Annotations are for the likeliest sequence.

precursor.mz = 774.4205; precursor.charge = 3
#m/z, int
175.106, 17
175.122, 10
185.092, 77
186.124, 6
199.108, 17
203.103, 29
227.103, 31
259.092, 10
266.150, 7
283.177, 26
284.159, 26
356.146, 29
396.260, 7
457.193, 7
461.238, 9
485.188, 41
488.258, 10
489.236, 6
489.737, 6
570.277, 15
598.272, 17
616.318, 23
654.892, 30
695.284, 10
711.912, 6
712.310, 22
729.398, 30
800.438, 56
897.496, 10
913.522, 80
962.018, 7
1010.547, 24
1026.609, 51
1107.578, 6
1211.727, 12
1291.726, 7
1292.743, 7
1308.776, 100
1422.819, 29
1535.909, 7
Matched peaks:
y1 +R	175.122
y4 +NAQ	488.258
y5 +Q	616.318
y6 +L	729.398
y7 +A	800.438
y8 +L	913.522
y9 +I	1026.609
y10 +K[+57.0215]	1211.727
y11 +P	1308.776
y11^2+	654.892
y12 +N	1422.819
y12^2+	711.912
y13 +L	1535.909
y15^2+ +EE	897.496
y16^2+ +E	962.018
y17^2+ +P	1010.547
b2 +TT	203.103
b2-H2O	185.092
b3-H2O	284.159
a2	175.106
internal-PE-CO	199.108
internal-PE	227.103
internal-EE	259.092
internal-PK[+57.0215]	283.177
internal-PEE	356.146
internal-PK[+57.0215]I	396.260
internal-PEEE	485.188
internal-PEEEL	598.272
Match: TTVPEEELNPK[+57.0215]ILALQNAQR - 0.90
Modifications: carbamidomethylation on K11
Calculated monoisotopic mass: 2320.2387 Da
Intensity explained: 88%
Protein match: Hypoxia-inducible factor 1-alpha (HIF1A, Q16665)
Residues: 699-718
Species: Homo sapiens
Order taken from the database: N17-Q19

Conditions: The sample material stems from Homo sapiens. Biotinylated RNA pull-downs run on SDS-PAGE, whole-lane gel slices excised; kinase reactions (PLK1, GST-HIF1a, cold ATP, 30°C 1 h) run on SDS-PAGE, GST-HIF1a bands excised; in-gel digestion, LC-MS/MS on Q Exactive. Enzyme used for proteolysis: trypsin. Instrument and fragmentation method: Q Exactive, HCD.